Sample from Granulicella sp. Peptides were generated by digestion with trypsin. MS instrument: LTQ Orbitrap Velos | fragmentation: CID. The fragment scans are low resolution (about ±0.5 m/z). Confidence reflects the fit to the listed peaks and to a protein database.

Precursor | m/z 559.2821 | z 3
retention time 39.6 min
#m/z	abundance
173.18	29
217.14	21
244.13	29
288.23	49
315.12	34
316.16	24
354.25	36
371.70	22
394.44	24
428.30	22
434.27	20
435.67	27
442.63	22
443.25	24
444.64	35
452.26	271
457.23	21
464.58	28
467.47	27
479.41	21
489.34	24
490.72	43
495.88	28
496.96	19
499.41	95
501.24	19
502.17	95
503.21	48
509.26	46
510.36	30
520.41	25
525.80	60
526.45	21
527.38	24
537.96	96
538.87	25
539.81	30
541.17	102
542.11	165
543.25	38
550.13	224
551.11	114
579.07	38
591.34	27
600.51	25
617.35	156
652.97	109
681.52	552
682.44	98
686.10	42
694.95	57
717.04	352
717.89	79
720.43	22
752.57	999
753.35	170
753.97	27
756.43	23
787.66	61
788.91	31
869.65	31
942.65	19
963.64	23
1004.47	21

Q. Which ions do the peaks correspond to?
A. y14(2+) at 752.57; y12(2+) at 681.52; y13(2+) at 717.04; y10(2+) at 617.35; y11(2+) at 652.97; y14(3+) or a7 at 502.17; b14(2+) at 694.95; y2 at 288.23; y8(2+) at 509.26; b5-H2O at 354.25; b4 at 315.12; b3 at 244.13; b2 at 173.18; b6 at 443.25

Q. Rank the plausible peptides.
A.
* TAAAGASEEELRSDLR (0.99)

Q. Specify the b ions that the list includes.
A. b2, b3, b4, b6 and b14.